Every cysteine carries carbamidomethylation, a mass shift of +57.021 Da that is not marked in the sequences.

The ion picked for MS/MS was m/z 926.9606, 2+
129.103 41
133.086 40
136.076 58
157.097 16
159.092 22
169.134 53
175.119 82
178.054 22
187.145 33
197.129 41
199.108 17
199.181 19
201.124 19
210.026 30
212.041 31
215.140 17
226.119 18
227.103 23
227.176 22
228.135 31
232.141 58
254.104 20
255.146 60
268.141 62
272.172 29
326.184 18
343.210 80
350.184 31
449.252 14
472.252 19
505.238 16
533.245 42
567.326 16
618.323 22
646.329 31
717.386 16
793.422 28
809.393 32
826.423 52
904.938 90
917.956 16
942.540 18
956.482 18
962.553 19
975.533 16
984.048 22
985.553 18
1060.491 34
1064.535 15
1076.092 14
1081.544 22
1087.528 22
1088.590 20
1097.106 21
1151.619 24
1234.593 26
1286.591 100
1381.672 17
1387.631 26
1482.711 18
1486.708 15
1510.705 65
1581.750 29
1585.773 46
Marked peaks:
y1+ +R 175.12
y2+ +P 272.17
y3+ +A 343.21
y4+ +E 472.25
y8+ 1060.49
y10+ +PE 1286.59
y11+ +T 1387.63
y12+ +V 1486.71
y13+ +V 1585.77
b2+ +[-17.0265]-QR 268.14
b5+ +VVT 567.33
b7+ +PE 793.42
b8+ +Y 956.48
b9+ +M 1087.53
b10+ +F 1234.59
b11+ +F 1381.67
b12+ +E 1510.71
b13+ +A 1581.75
y2-NH3+ 255.15
y3-NH3+ 326.18
b3-NH3+ 350.18
b4-NH3+ 449.25
a12+ 1482.71
precursor-H2O++ 917.96
internal TP 199.11
internal VT 201.12
internal PE 227.10
imm. Y 136.08
Ranked matches:
  [-17.0265]-QRVVTPEYMFFEAPR (very strong, 99%)
Mods: cyclisation to pyroglutamate on the N-terminus | Molecular formula: C86H125N21O23S | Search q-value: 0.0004 | Source protein: 2-oxoglutarate:ferredoxin oxidoredutase alpha subunit (forA, A0A0S4KPW9) | Residues whose order the peaks leave open: Q1-R2, P6-E7

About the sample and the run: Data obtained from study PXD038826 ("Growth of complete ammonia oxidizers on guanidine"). Biological source: Candidatus Nitrospira inopinata. Digestion of the proteins employed trypsin. Mass spectrometer: Q Exactive HF. Fragmentation method: HCD.